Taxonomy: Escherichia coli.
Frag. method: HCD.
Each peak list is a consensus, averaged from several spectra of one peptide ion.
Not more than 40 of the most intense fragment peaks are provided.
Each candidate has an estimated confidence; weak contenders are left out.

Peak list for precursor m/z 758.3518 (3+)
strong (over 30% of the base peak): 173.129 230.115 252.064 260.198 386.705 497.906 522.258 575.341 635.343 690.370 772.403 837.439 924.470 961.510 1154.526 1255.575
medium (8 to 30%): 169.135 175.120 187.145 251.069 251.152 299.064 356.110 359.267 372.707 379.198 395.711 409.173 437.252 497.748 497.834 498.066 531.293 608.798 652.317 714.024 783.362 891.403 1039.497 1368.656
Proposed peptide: MSDKIIH(ph)LTDDSFDTDVLK
Match probability: 99%
Modifications: phosphorylation on H7
Monoisotopic mass: 2272.0334 Da
Matched intensity: 33%
Cleavages seen: 10 of 18
Taxon: Escherichia coli
Stretches of unproven order: M1-H7, T15-D16, L18-K19
Annotation:
y2	260.198
y3	359.267
y5	575.341
y6	690.370
y7	837.439
y8	924.470
y9	1039.497
y10	1154.526
y11	1255.575
y12	1368.656